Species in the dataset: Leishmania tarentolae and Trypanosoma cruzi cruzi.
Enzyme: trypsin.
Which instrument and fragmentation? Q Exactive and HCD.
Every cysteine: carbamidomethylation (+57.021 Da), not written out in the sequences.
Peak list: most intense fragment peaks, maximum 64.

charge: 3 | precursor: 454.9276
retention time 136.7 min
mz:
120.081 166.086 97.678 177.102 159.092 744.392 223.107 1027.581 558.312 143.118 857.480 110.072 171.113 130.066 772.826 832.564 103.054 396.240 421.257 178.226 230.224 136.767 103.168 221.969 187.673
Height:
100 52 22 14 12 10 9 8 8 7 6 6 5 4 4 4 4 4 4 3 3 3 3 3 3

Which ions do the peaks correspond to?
{"y1": 166.086, "y2": 223.107, "b2": 171.113, "b4": 421.257, "b5": 558.312, "b6": 744.392, "b7": 857.480, "b9": 1027.581, "a2": 143.118, "imm(H)": 110.072, "imm(F)": 120.081, "imm(W)": 159.092}

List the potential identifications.
1. AVLHHWLLGLGF: 99%

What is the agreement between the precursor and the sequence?
From the calculated m/z, 454.9276, an error of +0.1 ppm follows.

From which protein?
Uncharacterized protein (LtaPh_0805500, A0A640KEM1, Leishmania tarentolae), residues 265 to 276.

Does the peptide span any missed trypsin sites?
No.